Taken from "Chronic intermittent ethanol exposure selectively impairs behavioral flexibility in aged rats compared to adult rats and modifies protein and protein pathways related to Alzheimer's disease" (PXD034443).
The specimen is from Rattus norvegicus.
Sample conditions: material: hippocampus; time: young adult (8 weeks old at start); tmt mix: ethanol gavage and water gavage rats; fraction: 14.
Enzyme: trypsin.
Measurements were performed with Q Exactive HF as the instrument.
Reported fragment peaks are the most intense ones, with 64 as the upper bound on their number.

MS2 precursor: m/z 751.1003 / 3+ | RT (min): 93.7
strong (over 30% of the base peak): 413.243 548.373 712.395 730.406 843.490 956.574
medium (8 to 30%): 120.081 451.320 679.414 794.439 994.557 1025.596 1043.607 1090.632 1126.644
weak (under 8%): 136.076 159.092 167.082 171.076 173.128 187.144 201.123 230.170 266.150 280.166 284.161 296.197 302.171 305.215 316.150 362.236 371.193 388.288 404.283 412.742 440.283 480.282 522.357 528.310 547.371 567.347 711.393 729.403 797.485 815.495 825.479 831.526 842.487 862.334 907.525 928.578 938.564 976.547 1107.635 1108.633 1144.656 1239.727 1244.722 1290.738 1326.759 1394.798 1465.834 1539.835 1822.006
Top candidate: [TMTpro]-GPSPSLLSTISLDMPK[TMTpro] (99%)
Formula: C88[13C]14H173N19[15N]4O30S; Calculated monoisotopic mass: 2250.2791 Da; Precursor mass error: +0.0 ppm; Bonds covered: 12 of 15
Peaks accounted for: 451.320 [y1] | 548.373 [y2] | 679.414 [y3] | 794.439 [y4] | 907.525 [y5] | 994.557 [y6] | 1107.635 [y7] | 362.236 [b1] | 730.406 [b5] | 843.490 [b6] | 956.574 [b7] | 1043.607 [b8] | 1144.656 [b9] | 976.547 [y6-H2O] | 528.310 [b3-H2O] | 712.395 [b5-H2O] | 825.479 [b6-H2O] | 938.564 [b7-H2O] | 1025.596 [b8-H2O] | 1126.644 [b9-H2O] | 1239.727 [b10-H2O] | 1326.759 [b11-H2O] | 815.495 [a6] | 928.578 [a7] | 173.128 [internal SL-CO] | 201.123 [internal SL] | 284.161 [internal LST-H2O] | 302.171 [internal LST] | 316.150 [internal SLD] | 305.215 [whole tag] | 1108.633 [y7 13C]